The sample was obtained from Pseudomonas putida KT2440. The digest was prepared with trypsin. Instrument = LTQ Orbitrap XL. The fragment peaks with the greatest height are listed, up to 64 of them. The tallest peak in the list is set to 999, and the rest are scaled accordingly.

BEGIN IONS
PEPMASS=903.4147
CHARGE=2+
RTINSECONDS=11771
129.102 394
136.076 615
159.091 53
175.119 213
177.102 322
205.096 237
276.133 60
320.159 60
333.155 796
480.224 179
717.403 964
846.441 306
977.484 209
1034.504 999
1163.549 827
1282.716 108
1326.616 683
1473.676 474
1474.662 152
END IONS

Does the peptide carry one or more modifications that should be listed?
No, none.

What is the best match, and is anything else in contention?
GFQFYEGMEPAQFVR [very high, 99%]

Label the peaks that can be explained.
* 1034.50 = y9
* 717.40 = y6
* 1163.55 = y10
* 333.16 = b3
* 1326.62 = y11
* 136.08 = imm Y
* 1473.68 = y12
* 177.10 = a2
* 846.44 = y7
* 205.10 = b2
* 175.12 = y1
* 977.48 = y8
* 480.22 = b4
* 276.13 = internal FQ

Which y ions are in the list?
y1, y6, y7, y8, y9, y10, y11 and y12.

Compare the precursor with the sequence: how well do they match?
Error in ppm: -5.2 (calculated m/z 903.4194).